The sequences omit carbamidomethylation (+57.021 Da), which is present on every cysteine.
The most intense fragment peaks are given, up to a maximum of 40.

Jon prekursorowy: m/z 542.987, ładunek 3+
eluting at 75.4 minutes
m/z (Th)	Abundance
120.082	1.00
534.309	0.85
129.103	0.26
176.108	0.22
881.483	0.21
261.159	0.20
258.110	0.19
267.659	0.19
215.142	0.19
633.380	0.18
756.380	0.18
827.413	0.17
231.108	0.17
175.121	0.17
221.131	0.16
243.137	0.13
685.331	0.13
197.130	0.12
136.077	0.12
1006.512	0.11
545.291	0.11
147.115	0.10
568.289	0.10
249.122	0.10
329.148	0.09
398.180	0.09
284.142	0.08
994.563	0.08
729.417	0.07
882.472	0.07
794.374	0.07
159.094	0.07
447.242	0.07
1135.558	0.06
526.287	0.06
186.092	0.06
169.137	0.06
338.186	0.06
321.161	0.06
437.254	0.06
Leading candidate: ANKPLLDEIVPVYR
Reliability: 0.90
Chemical formula: C75H123N19O21
Calculated monoisotopic mass: 1625.9141 Da
Matched intensity: 32%
Backbone bonds with an ion: 7 of 13
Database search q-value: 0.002
From protein: Golgi resident protein GCP60 (ACBD3, Q9H3P7)
Observed mass: 1625.939 Da
Termini: one end was not made by the enzyme
Stretches of unproven order: A1-N2, K3-E8
Peak annotations:
- 175.121: y1
- 338.186: y2
- 437.254: y3
- 534.309: y4
- 267.659: y4^2
- 633.380: y5
- 186.092: b2
- 881.483: b8
- 994.563: b9
- 321.161: y2-NH3
- 136.077: imm. Y

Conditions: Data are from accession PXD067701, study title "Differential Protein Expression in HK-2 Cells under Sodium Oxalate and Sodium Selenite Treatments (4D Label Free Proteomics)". Biological source: Homo sapiens. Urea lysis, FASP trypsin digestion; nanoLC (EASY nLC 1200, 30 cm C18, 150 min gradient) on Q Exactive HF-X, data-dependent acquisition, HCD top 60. The sample: strain: HK-2; material: cells. The protein sample was treated with trypsin for digestion. The data were collected using HCD fragmentation.